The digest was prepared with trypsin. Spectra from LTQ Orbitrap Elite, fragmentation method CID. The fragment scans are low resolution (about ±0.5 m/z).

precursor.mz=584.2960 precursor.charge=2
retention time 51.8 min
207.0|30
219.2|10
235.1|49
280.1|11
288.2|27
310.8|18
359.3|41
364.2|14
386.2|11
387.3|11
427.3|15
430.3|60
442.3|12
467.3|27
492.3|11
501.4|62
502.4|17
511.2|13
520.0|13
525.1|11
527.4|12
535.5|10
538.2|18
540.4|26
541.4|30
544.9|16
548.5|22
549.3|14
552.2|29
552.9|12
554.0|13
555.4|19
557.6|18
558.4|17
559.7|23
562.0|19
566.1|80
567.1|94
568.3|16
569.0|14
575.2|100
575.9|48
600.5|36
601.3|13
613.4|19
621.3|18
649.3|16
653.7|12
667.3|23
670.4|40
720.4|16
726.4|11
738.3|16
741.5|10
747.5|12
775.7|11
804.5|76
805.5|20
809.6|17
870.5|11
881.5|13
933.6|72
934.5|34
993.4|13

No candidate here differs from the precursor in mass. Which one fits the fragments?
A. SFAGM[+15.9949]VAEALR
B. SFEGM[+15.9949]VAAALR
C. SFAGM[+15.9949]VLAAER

Answer: B

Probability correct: 99%
Assigned peaks: 235.1 is b2 | 288.2 is y2 | 359.3 is y3 | 364.2 is b3 | 430.3 is y4 | 467.3 is y9^2 | 501.4 is y5 | 502.4 is y5 isotope | 575.2 is parent-H2O^2 | 600.5 is y6 | 601.3 is y6 isotope | 649.3 is b6-H2O | 667.3 is b6 | 720.4 is b7-H2O | 738.3 is b7 | 747.5 is y7 | 804.5 is y8 | 805.5 is y8 isotope | 933.6 is y9 | 934.5 is y9 isotope